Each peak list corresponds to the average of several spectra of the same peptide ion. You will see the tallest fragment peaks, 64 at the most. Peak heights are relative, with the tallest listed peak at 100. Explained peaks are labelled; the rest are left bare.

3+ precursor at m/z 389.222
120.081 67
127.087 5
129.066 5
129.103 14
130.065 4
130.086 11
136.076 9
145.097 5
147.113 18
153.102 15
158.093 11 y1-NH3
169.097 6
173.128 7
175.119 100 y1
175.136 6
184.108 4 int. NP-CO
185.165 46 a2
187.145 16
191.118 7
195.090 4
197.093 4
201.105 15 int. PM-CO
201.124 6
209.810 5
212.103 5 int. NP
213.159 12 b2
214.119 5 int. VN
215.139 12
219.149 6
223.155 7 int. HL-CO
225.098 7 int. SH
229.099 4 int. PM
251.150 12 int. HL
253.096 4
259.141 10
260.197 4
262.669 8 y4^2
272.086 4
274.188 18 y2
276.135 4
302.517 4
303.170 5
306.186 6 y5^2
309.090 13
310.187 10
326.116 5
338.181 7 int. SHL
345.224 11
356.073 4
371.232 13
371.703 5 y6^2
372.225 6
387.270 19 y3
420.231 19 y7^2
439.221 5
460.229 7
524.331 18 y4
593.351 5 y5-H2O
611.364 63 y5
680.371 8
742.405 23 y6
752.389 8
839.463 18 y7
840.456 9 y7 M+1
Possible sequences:
#1 IVNPMSHLVR 99%
Modified residues: none | Calculated monoisotopic mass: 1164.6437 Da | Matched intensity: 55% | Taxon: Escherichia coli | Order not shown by the fragments: I1-V2

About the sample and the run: Taxon: Escherichia coli. Precursor fragmentation: HCD.